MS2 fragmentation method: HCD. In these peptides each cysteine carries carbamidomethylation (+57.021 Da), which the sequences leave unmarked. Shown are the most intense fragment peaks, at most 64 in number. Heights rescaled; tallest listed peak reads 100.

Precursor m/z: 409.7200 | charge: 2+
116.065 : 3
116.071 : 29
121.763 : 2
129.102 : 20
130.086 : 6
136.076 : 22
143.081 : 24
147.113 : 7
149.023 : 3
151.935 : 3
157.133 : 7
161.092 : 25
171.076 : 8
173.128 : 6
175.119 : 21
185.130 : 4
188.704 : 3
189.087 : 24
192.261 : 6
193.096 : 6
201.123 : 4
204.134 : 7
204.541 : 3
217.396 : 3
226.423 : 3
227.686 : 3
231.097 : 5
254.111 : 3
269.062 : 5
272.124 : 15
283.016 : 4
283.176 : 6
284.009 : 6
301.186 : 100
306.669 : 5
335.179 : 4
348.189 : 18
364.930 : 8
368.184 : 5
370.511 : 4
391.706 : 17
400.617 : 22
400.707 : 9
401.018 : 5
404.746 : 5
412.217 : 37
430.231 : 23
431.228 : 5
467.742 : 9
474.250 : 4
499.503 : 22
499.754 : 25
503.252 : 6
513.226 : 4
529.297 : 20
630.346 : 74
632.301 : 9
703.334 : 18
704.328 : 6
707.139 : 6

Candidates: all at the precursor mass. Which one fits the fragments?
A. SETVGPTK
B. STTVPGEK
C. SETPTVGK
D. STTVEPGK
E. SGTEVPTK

Option D: STTVEPGK. Series b and y, matched ions: 1 for A, 5 for B, 2 for C, 7 for D and 1 for E.

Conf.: 0.90
Annotated peaks: 129.102 = y1-H2O; 130.086 = y1-NH3; 147.113 = y1; 161.092 = a2; 171.076 = b2-H2O; 173.128 = internal TV-CO; 189.087 = b2; 201.123 = internal TV; 204.134 = y2; 272.124 = b3-H2O; 283.176 = y3-H2O; 301.186 = y3; 306.669 = y6-H2O++; 400.707 = p-H2O++; 412.217 = y4-H2O; 430.231 = y4; 529.297 = y5; 630.346 = y6